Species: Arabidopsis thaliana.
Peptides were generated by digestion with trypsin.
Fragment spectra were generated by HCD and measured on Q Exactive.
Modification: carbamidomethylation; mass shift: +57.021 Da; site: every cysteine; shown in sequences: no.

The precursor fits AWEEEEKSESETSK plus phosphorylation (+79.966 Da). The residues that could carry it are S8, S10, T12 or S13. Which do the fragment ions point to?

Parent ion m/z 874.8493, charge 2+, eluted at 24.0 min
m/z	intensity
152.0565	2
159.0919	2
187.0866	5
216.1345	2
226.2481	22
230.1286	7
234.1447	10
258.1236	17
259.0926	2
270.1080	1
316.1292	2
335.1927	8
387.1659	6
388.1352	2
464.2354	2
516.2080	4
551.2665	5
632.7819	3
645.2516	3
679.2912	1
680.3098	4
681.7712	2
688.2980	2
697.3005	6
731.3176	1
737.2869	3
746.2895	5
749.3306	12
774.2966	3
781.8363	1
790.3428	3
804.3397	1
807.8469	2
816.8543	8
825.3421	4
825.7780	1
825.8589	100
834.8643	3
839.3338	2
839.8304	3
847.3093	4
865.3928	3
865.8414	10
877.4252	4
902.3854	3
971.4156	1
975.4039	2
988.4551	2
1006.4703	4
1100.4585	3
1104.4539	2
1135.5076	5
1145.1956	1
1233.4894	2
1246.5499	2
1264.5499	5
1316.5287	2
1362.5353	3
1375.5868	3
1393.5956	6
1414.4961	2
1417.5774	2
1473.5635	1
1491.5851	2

Looking at y5 at 551.2665 and y6 at 680.3098, the match is with S8, not with S10. y3 at 335.1927, y5 at 551.2665 and y6 at 680.3098 can be matched with the modification on S8, but not with it on T12. Modification at S8 explains y2 at 234.1447, y3 at 335.1927 and y5 at 551.2665; modification at S13 does not. The site turns out to be S8: AWEEEEKS[Phospho]ESETSK.

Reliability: 99%
Ions assigned: [(234.14, "y2"), (335.19, "y3"), (464.24, "y4"), (551.27, "y5"), (680.31, "y6"), (847.31, "y7"), (975.40, "y8"), (1104.45, "y9"), (1233.49, "y10"), (1362.54, "y11"), (681.77, "y11 2+"), (1491.59, "y12"), (746.29, "y12 2+"), (839.33, "y13 2+"), (258.12, "b2"), (387.17, "b3"), (516.21, "b4"), (645.25, "b5"), (774.30, "b6"), (902.39, "b7"), (1414.50, "b11"), (216.13, "y2-H2O"), (749.33, "y7-H3PO4"), (877.43, "y8-H3PO4"), (1006.47, "y9-H3PO4"), (1135.51, "y10-H3PO4"), (1264.55, "y11-H3PO4"), (632.78, "y11-H3PO4 2+"), (1393.60, "y12-H3PO4"), (1473.56, "y12-H2O"), (697.30, "y12-H3PO4 2+"), (737.29, "y12-H2O 2+"), (790.34, "y13-H3PO4 2+"), (971.42, "b8-H3PO4"), (1100.46, "b9-H3PO4"), (1316.53, "b11-H3PO4"), (1417.58, "b12-H3PO4"), (230.13, "a2"), (825.86, "parent-H3PO4 2+"), (865.84, "parent-H2O 2+"), (259.09, "int EE"), (316.13, "int WE"), (388.14, "int EEE"), (159.09, "Imm-W"), (839.83, "y13 2+ M+1")]